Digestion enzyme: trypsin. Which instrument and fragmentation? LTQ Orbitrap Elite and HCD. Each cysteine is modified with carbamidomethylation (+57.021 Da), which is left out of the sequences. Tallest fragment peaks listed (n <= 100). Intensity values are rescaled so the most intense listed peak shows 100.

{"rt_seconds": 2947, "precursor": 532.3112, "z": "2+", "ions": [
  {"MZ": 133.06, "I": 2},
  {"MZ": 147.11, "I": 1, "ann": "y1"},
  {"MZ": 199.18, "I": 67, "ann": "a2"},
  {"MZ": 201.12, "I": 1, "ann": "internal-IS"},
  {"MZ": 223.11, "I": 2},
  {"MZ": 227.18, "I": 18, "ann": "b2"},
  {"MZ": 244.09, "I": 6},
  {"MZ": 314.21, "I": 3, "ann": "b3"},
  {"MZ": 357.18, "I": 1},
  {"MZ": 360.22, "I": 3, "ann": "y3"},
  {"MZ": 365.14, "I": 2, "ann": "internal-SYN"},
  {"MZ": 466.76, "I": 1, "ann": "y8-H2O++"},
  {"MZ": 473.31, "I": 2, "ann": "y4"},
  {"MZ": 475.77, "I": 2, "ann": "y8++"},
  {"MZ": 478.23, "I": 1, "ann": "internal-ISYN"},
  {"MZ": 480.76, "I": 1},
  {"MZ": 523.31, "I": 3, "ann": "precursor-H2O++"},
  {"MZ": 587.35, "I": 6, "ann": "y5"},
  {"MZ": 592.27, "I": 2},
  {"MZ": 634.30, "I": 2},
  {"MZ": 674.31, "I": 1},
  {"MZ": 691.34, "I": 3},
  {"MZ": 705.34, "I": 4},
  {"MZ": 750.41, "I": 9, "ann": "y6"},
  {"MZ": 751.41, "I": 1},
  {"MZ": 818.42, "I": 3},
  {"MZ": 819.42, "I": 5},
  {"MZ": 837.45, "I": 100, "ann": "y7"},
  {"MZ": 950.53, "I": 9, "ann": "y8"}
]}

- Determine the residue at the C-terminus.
  Residue: lysine (K).

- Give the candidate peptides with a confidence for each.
  1) LISYNLNVK (secure)

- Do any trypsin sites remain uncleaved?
  None were missed.

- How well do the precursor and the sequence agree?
  Theoretical m/z = 532.3109, thus error = +0.5 ppm.

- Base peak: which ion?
  Identity of m/z 837.45: y7 - the last 7 residues (SYNLNVK), charge 1+.

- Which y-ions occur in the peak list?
  y1, y3, y4, y5, y6, y7 and y8.